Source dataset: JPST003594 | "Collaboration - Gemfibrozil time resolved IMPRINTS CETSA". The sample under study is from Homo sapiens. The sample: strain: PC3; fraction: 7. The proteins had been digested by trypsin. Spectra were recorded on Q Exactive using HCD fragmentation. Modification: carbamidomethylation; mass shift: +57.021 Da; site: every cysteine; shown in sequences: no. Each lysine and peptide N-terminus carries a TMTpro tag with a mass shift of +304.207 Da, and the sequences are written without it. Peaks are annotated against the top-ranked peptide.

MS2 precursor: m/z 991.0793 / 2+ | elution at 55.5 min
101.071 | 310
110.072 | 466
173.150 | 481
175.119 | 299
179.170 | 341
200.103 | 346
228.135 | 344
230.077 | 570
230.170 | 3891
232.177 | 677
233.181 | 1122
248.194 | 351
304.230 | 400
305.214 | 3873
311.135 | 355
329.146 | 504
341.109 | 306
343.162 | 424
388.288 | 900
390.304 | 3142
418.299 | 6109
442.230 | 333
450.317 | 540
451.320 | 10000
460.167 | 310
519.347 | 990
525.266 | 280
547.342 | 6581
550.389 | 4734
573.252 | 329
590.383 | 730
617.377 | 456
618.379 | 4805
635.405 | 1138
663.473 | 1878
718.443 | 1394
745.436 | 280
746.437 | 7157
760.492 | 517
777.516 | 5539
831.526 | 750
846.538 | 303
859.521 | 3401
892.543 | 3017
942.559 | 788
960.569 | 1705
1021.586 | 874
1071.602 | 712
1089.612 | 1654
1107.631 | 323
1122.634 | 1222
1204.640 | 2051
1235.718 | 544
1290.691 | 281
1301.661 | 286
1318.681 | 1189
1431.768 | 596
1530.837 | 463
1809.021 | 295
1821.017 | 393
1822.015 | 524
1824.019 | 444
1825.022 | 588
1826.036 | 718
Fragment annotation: 451.320 y1 +K | 550.389 y2 +V | 663.473 y3 +I | 777.516 y4 +N | 892.543 y5 +N(+0.98) | 1021.586 y6 +E | 1122.634 y7 +T | 1235.718 y8 +L | 418.299 b1 +L | 547.342 b2 +E | 618.379 b3 +A | 746.437 b4 +Q | 859.521 b5 +L | 960.569 b6 +T | 1089.612 b7 +E | 1204.640 b8 +N(+0.98) | 1318.681 b9 +N | 1431.768 b10 +I | 1530.837 b11 +V | 760.492 y4-NH3 | 942.559 b6-H2O | 1071.602 b7-H2O | 1301.661 b9-NH3 | 390.304 a1 | 519.347 a2 | 590.383 a3 | 718.443 a4 | 831.526 a5 | 1290.691 a9 | 200.103 internal AQ | 228.135 internal NI | 230.077 internal N(+0.98)N | 311.135 internal EAQ-H2O | 329.146 internal EAQ | 343.162 internal N(+0.98)NI | 442.230 internal EAQL | 460.167 internal TEN(+0.98)N | 101.071 immonium Q | 305.214 cleaved tag
Best match: LEAQLTEN(+0.98)NIVK
Confidence in the match: firm
Mods: deamidation on N8
Elemental formula: C75[13C]14H151N17[15N]4O28
Theoretical neutral mass: 1980.1389 Da
Mass error: +2.6 ppm
Cleavages seen: 11 of 11
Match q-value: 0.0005
Organism: Homo sapiens
Neutral mass: 1980.144 Da